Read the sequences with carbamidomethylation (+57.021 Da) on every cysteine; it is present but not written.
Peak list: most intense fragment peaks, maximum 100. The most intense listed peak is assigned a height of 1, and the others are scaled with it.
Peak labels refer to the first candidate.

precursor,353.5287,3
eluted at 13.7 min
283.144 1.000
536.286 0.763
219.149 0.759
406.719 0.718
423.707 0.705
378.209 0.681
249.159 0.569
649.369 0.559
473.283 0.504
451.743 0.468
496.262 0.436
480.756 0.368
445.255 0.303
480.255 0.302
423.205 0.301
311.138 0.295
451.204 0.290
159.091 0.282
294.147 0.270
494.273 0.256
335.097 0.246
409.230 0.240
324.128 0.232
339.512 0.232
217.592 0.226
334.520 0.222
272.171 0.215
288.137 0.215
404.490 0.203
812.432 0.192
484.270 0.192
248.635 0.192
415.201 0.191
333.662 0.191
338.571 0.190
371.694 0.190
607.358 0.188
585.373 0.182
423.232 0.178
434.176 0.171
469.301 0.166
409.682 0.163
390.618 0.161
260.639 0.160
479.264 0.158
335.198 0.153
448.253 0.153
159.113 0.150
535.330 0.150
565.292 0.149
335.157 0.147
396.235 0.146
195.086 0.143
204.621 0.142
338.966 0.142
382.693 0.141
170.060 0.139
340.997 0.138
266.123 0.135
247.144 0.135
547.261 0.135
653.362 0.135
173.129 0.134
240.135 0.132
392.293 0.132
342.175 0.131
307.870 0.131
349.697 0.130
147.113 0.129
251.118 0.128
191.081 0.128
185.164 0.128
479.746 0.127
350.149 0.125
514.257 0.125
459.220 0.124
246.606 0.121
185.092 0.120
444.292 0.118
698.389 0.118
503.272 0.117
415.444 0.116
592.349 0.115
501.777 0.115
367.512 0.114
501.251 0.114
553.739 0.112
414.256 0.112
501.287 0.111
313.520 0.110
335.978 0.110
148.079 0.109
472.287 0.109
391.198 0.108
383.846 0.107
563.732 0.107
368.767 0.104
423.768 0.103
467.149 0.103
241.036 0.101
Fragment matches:
- y1, 147.11
- y2, 294.15
- y3, 536.29
- y4, 649.37
- y5, 812.43
- y5++, 406.72
- y6++, 480.26
- b2, 247.14
- y3-CH4SO, 472.29
- y4-CH4SO, 585.37
- y6-CH4SO++, 448.25
- a2, 219.15
Possible identities:
1. VFYLK[+114.0429]M[+15.9949]K: confident
Modified residues: a diglycine remnant of ubiquitin on K5 and oxidation on M6
Calculated mass: 1057.5630 Da
Precursor mass error: +1.2 ppm
Cleavages seen: 6 of 6
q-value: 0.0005
Order not shown by the fragments: none

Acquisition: The sample material stems from Homo sapiens. Cell lysis in urea, trypsin or Lys-C digestion (S-Trap), optional Ke-GG antibody enrichment of ubiquitin remnant peptides or high-pH StageTip fractionation; nanoLC C18 120 min gradient on Orbitrap Fusion Lumos, DDA with 500K MS1 for NeuCode quantification. The peptides come from proteins digested with trypsin. The fragmentation method was HCD, and the measurements were made on Orbitrap Fusion Lumos.